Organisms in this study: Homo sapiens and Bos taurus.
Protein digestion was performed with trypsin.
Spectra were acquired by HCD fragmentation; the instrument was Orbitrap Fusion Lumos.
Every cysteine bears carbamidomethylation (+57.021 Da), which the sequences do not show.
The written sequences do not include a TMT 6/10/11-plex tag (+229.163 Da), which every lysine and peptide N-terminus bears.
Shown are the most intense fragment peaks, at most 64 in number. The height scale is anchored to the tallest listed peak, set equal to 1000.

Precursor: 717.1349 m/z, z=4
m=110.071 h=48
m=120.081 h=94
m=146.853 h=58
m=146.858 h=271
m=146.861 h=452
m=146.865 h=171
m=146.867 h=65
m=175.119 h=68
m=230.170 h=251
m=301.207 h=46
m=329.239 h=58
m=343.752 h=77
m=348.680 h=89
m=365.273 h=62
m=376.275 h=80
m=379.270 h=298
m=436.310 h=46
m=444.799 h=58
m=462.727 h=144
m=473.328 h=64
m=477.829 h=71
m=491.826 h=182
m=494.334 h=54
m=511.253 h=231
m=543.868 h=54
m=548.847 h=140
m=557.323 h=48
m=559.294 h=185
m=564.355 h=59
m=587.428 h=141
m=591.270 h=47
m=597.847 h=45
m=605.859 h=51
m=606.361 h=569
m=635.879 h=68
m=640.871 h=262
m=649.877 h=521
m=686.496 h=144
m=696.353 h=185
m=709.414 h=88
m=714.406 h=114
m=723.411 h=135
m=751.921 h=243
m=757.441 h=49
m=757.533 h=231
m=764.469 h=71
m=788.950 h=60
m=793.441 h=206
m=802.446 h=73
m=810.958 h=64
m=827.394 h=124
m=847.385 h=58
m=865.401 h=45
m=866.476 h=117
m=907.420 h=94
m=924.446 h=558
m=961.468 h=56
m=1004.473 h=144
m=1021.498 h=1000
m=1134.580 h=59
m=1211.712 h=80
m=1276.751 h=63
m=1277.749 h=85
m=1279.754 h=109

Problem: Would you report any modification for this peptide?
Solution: No, nothing to report.

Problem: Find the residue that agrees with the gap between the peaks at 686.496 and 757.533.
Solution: Subtraction gives 71.037, which matches the residue mass of alanine (A) (71.037).

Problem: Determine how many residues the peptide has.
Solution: It has 21 residues.

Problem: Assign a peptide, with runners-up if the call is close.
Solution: KVAPQNDSFGTQLPPMHQQQR, probability 99%

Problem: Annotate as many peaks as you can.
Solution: [(175.119, "y1"), (559.294, "y4"), (696.353, "y5"), (348.680, "y5(2+)"), (827.394, "y6"), (924.446, "y7"), (462.727, "y7(2+)"), (1021.498, "y8"), (511.253, "y8(2+)"), (1134.580, "y9"), (587.428, "b1"), (686.496, "b2"), (343.752, "b2(2+)"), (757.533, "b3"), (379.270, "b3(2+)"), (491.826, "b5(2+)"), (548.847, "b6(2+)"), (1211.712, "b7"), (606.361, "b7(2+)"), (649.877, "b8(2+)"), (723.411, "b9(2+)"), (751.921, "b10(2+)"), (802.446, "b11(2+)"), (866.476, "b12(2+)"), (907.420, "y7-17"), (1004.473, "y8-17"), (597.847, "b7-17(2+)"), (640.871, "b8-18(2+)"), (714.406, "b9-18(2+)"), (793.441, "b11-18(2+)"), (591.270, "internal-PPMHQ"), (110.071, "imm(H)"), (120.081, "imm(F)"), (230.170, "intact tag")]

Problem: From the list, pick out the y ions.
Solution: y1, y4, y5, y6, y7, y8 and y9.

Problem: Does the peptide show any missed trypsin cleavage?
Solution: 1, namely after K1.